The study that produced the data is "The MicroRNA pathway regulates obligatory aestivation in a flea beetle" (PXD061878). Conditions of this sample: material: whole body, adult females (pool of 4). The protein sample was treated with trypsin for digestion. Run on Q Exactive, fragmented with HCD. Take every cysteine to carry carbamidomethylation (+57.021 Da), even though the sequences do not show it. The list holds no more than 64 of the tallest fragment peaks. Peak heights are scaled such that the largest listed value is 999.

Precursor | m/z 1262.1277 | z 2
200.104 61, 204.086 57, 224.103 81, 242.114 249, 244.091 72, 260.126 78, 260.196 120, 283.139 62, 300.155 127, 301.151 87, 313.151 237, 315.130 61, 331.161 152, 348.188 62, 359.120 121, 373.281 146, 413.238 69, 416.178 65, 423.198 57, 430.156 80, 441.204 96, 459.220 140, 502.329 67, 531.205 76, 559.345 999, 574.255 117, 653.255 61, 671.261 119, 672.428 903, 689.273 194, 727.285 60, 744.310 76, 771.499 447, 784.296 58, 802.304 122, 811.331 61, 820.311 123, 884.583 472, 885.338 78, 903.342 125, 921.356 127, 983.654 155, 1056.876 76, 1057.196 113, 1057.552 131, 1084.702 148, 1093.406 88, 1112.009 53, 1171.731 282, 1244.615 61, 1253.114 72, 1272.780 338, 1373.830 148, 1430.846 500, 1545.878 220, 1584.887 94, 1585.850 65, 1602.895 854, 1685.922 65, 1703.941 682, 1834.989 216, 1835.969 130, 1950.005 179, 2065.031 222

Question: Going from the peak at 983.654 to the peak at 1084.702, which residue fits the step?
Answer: A difference of 101.048 is observed; it matches threonine (T), residue mass 101.048.

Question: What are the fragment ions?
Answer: 260.196 y2, 373.281 y3, 502.329 y4, 559.345 y5, 672.428 y6, 771.499 y7, 884.583 y8, 983.654 y9, 1084.702 y10, 1171.731 y11, 1272.780 y12, 1373.830 y13, 1430.846 y14, 1545.878 y15, 1602.895 y16, 1703.941 y17, 1834.989 y18, 1950.005 y19, 2065.031 y20, 260.126 b3, 331.161 b4, 459.220 b5, 574.255 b6, 689.273 b7, 820.311 b8, 921.356 b9, 1093.406 b11, 1584.887 y16-18, 1585.850 y16-17, 1685.922 y17-18, 242.114 b3-18, 313.151 b4-18, 441.204 b5-18, 671.261 b7-18, 802.304 b8-18, 903.342 b9-18, 1253.114 parent-18^2, 200.104 internal AQ, 244.091 internal QD, 283.139 internal TAQ-18, 300.155 internal IGE, 301.151 internal TAQ, 315.130 internal AQD, 359.120 internal QDD, 413.238 internal IGEL, 416.178 internal TAQD, 430.156 internal AQDD

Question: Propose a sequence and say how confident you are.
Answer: ASTAQDDMTGDGTTSTVLVIGELLK
How sure: 99%

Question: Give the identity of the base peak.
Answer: The annotation at m/z 559.345 is y5, which stands for the last 5 residues (GELLK), charge 1+.

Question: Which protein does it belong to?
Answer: Chaperonin (PSYICH_LOCUS12621, A0A9P0D070), residues 79 to 103.

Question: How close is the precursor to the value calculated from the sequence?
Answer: Theoretical m/z = 1262.1284, thus error = -0.5 ppm.